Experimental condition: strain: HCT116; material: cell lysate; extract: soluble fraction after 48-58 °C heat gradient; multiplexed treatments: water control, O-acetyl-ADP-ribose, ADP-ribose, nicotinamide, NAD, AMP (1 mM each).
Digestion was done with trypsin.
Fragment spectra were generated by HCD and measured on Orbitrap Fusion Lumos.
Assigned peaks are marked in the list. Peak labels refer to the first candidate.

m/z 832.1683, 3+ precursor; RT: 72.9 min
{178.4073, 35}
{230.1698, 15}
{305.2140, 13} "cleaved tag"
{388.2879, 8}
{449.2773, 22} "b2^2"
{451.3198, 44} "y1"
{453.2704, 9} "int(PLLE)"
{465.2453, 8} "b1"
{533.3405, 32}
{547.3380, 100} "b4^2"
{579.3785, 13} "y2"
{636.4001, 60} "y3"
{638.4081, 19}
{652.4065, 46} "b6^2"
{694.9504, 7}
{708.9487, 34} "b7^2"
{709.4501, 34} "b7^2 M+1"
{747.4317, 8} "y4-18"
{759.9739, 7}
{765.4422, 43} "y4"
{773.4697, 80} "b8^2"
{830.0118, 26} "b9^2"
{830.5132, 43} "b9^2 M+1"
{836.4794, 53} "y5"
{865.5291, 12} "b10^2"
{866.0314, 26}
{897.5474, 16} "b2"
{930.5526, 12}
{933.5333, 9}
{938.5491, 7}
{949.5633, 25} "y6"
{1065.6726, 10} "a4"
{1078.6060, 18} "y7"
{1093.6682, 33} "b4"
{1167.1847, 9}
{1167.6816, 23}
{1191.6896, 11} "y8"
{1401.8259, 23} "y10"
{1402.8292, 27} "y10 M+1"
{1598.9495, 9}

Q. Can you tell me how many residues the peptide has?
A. 14 residues.

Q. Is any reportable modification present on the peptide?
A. Yes, list a TMTpro tag on the N-terminus, carbamidomethylation on C1, a TMTpro tag on K2 and a TMTpro tag on K14.

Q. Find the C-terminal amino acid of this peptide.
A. Lysine (K)

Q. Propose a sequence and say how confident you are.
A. (+304.21)-C(+57.02)K(+304.21)PVPLLELAEGQK(+304.21), confident